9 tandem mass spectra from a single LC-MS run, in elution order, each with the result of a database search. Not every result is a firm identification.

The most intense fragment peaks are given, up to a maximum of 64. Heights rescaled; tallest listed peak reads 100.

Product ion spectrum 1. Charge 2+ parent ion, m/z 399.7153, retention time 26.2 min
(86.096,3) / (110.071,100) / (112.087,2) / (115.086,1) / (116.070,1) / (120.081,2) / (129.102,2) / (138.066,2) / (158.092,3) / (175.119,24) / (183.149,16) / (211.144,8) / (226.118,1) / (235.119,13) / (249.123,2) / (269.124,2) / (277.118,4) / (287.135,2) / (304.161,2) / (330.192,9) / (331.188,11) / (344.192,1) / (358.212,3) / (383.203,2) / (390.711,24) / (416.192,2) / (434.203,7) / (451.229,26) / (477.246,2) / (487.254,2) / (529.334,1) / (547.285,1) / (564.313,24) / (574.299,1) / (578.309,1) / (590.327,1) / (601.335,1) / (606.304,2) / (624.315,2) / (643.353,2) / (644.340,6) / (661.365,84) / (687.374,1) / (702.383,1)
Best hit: KGGFSFR (confidence 45%); alternatively other (confidence 55%)
Measured neutral mass: 797.416 Da
Fragment ions: {"390.711": "p-H2O++", "175.119": "y1", "158.092": "y1-NH3", "477.246": "b5", "624.315": "b6", "606.304": "b6-H2O", "120.081": "immonium F", "112.087": "immonium R-NH3", "226.118": "b3-NH3"}

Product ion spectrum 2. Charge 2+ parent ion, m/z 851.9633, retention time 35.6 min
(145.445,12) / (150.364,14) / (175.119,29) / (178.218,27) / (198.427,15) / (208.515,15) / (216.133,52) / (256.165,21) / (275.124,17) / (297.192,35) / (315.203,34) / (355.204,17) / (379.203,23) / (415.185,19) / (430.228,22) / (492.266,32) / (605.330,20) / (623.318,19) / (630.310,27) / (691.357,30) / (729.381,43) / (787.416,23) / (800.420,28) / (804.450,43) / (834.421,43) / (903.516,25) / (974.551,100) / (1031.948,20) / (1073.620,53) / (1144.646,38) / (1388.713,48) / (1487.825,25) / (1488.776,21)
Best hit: SKVDEAVAVLQAHHAK (confidence 99%)
Precursor mass error: -2.4 ppm
Share of listed intensity explained: 72%
Source protein: Polyadenylate-binding protein 4 (PABPC4, Q13310)
Measured neutral mass: 1701.912 Da
Fragment ions: {"974.551": "y9", "1073.620": "y10", "216.133": "b2", "1388.713": "y13", "804.450": "y7", "729.381": "b7", "1144.646": "y11", "297.192": "b3-H2O", "315.203": "b3", "492.266": "y4", "691.357": "y6", "800.420": "b8", "630.310": "b6", "903.516": "y8", "1487.825": "y14", "787.416": "y7-NH3", "430.228": "b4", "415.185": "internal-VDEA", "355.204": "y3", "275.124": "internal-HH"}

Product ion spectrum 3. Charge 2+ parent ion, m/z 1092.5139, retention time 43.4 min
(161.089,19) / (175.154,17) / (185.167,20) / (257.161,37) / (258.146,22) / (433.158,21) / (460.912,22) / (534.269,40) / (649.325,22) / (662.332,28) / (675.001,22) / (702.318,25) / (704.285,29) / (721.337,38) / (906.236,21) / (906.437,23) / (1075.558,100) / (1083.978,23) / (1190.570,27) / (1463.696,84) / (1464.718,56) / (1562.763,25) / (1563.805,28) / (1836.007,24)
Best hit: KC[Carbamidomethyl]MTTVSWDGDKLQC[Carbamidomethyl]VQK (confidence 90%)
Precursor mass error: -1.9 ppm
Share of listed intensity explained: 48%
Source protein: Retinol-binding protein 1 (RBP1, P09455)
Measured neutral mass: 2183.013 Da
Fragment ions: {"1075.558": "y9", "1463.696": "y12", "534.269": "y4", "721.337": "b6", "257.161": "y2-H2O", "662.332": "y5", "1562.763": "y13", "258.146": "y2-NH3"}

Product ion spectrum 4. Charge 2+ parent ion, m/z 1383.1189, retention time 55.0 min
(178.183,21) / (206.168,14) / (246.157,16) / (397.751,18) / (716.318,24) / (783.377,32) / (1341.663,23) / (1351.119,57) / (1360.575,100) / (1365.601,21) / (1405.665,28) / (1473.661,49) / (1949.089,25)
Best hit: M[Oxidation]DKEETKDWILPSDYDHAEAEAR (confidence 60%); alternatively other (confidence 40%)
Measured neutral mass: 2764.223 Da
Fragment ions: {"1360.575": "y12", "1351.119": "p-CH4SO++", "1473.661": "y13", "783.377": "y7", "1405.665": "b11", "1341.663": "b11-CH4SO", "246.157": "y2"}

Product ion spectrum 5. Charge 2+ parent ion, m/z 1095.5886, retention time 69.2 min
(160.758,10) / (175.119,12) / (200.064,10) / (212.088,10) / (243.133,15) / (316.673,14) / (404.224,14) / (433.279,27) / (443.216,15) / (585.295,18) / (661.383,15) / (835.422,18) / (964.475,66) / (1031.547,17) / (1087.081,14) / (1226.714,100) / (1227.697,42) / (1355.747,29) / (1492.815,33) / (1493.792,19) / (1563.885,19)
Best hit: LEAELAAHEPAIQGVLDTGKK (confidence 90%)
Precursor mass error: -3.0 ppm
Share of listed intensity explained: 64%
Source protein: Spectrin alpha chain, non-erythrocytic 1 (SPTAN1, Q13813)
Measured neutral mass: 2189.163 Da
Fragment ions: {"1226.714": "y12", "964.475": "b9", "1492.815": "y14", "1355.747": "y13", "433.279": "y4", "835.422": "b8", "243.133": "b2", "661.383": "y6", "443.216": "b4", "1087.081": "p-NH3++"}

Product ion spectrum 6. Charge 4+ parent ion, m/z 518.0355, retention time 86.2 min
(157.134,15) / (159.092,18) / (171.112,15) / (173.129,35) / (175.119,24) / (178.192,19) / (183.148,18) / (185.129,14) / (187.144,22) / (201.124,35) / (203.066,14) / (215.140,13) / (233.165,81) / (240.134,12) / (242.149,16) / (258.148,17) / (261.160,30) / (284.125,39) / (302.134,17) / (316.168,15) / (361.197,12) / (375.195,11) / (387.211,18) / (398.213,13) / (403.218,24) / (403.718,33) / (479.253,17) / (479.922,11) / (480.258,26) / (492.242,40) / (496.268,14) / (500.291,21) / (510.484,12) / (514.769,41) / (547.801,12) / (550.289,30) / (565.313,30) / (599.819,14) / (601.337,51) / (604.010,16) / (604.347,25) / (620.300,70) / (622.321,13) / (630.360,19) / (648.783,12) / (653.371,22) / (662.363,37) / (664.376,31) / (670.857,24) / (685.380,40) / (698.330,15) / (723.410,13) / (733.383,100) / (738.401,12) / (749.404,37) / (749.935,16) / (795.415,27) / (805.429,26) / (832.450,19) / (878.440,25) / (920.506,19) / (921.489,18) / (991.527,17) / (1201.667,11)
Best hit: HIHQALQEAAVQLLGVEGR (confidence 90%)
Precursor mass error: -2.4 ppm
Share of listed intensity explained: 13%
Source protein: Phenylalanine--tRNA ligase, mitochondrial (FARS2, O95363)
Measured neutral mass: 2068.113 Da
Fragment ions: {"514.769": "b9++", "685.380": "y13++", "550.289": "b10++", "175.119": "y1", "832.450": "y16-H2O++", "630.360": "y6", "479.253": "b8++", "599.819": "b11++"}

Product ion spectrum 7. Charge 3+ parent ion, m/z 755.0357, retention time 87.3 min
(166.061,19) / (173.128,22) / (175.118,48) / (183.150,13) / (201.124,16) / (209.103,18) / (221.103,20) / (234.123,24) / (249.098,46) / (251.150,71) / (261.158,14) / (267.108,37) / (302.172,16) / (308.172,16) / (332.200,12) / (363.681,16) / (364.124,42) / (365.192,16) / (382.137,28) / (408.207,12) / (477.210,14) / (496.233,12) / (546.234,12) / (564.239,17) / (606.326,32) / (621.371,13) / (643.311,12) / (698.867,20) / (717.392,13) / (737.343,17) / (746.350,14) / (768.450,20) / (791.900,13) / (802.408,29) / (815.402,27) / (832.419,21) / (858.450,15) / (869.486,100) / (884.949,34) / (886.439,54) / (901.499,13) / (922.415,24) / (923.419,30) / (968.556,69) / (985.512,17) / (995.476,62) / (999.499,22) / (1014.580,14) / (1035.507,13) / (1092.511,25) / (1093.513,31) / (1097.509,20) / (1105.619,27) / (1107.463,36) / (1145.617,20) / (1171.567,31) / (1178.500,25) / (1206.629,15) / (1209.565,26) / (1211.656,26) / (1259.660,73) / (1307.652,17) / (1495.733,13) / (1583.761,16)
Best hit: EHDLSVSSDSTHVTFYGLLR (confidence 99%)
Precursor mass error: -2.8 ppm
Share of listed intensity explained: 33%
Source protein: Oxysterol-binding protein-related protein 8 (OSBPL8, Q9BZF1)
Measured neutral mass: 2262.085 Da
Fragment ions: {"869.486": "y7", "968.556": "y8", "175.118": "y1", "249.098": "b2-H2O", "364.124": "b3-H2O", "267.108": "b2", "884.949": "y16++", "382.137": "b3", "1105.619": "y9", "832.419": "y15-H2O++", "768.450": "y6", "564.239": "b5-H2O", "477.210": "b4-H2O", "621.371": "y5", "791.900": "y14++", "1495.733": "y13"}

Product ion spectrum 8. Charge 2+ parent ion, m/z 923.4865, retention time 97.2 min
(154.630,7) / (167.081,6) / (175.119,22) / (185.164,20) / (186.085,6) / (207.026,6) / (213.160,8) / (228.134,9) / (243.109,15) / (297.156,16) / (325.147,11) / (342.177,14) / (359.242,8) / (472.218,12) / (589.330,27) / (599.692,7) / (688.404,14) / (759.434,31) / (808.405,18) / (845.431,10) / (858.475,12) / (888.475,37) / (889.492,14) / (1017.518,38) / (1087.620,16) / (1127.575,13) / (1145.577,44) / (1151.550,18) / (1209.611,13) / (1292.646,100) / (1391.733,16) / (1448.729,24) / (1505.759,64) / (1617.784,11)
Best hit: LVQGGVFQEEAVTEALR (confidence 99%)
Precursor mass error: -2.6 ppm
Share of listed intensity explained: 77%
Source protein: 5-oxoprolinase (OPLAH, O14841)
Measured neutral mass: 1844.958 Da
Fragment ions: {"1292.646": "y11", "1505.759": "y14", "1145.577": "y10", "1017.518": "y9", "888.475": "y8", "759.434": "y7", "589.330": "y5", "1448.729": "y13", "175.119": "y1", "185.164": "a2", "808.405": "y15-H2O++", "1391.733": "y12", "243.109": "internal-QGG", "688.404": "y6", "342.177": "internal-VQGG", "1127.575": "y10-H2O", "228.134": "internal-VQ", "213.160": "b2", "359.242": "y3", "186.085": "internal-QG"}

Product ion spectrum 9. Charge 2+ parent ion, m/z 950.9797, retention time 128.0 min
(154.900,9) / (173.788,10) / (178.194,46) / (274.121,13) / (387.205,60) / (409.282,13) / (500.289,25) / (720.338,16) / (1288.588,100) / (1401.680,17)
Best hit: LLC[Carbamidomethyl]LLPDNELDSLEEK (confidence 90%)
Precursor mass error: -2.7 ppm
Share of listed intensity explained: 75%
Source protein: E3 ubiquitin-protein ligase listerin (LTN1, O94822)
Measured neutral mass: 1899.945 Da
Fragment ions: {"1288.588": "y11", "387.205": "b3", "500.289": "b4", "1401.680": "y12", "720.338": "y6", "274.121": "internal-LC[Carbamidomethyl]"}

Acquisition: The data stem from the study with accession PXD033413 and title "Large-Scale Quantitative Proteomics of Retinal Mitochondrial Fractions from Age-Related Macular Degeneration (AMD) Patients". Sample species: Homo sapiens. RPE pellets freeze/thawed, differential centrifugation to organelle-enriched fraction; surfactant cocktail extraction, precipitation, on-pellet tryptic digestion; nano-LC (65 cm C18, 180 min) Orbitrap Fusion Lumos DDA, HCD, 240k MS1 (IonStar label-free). The sample: material: retinal pigment epithelium, organelle-enriched fraction; clinical group: no AMD (Minnesota Grading System stage 1). Cleaved with trypsin. The mass spectrometer used for acquisition was Orbitrap Fusion Lumos.